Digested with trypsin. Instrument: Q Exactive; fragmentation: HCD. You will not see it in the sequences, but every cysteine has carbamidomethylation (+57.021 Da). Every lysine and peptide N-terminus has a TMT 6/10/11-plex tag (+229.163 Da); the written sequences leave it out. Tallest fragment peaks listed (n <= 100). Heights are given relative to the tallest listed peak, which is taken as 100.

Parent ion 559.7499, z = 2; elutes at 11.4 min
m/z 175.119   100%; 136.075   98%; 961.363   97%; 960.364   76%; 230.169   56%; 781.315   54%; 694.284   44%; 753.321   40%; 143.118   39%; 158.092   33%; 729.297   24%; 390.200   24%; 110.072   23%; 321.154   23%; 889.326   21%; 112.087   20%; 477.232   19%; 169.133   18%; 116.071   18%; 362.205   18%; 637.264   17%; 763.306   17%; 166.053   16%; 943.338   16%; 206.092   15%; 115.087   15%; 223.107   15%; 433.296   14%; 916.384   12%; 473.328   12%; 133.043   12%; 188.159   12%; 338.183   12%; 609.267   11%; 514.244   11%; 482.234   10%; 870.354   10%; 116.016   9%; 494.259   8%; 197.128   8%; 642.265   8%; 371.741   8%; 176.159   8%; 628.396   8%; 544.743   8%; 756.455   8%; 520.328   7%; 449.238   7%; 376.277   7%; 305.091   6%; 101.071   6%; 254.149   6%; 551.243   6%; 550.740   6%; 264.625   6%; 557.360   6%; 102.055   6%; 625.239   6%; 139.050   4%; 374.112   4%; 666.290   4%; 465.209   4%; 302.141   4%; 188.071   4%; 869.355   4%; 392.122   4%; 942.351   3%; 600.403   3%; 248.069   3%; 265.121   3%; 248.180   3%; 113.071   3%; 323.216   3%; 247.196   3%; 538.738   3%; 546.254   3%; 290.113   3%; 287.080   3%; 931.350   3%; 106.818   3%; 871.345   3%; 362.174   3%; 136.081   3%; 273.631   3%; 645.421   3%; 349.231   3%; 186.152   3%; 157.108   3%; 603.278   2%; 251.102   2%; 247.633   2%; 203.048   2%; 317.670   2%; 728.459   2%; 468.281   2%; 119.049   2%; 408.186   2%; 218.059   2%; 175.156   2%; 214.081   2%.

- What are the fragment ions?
    112.087 immonium R-NH3
  133.043 immonium C(cam)
  136.075 immonium Y
  157.108 y1-H2O
  158.092 y1-NH3
  175.119 y1
  218.059 internal CG
  223.107 internal SY-CO
  230.169 intact tag
  248.069 internal SC
  251.102 internal SY
  287.080 internal SCG-H2O
  305.091 internal SCG
  321.154 y2-NH3
  338.183 y2
  362.205 a1
  390.200 b1
  392.122 internal SCGS
  408.186 y3-NH3
  449.238 a2
  465.209 y4-NH3
  477.232 b2
  482.234 y4
  550.740 parent-H2O^2
  551.243 parent-H2O^2+i
  609.267 a3
  625.239 y5-NH3
  637.264 b3
  642.265 y5
  666.290 a4
  694.284 b4
  729.297 y6
  753.321 a5
  763.306 b5-H2O
  781.315 b5

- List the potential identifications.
  CSCGSYR
Certainty: confident, 99%
Could also be: -

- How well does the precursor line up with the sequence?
  Computed m/z 559.7497, giving +0.4 ppm error.

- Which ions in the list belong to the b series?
  b1, b2, b3, b4 and b5.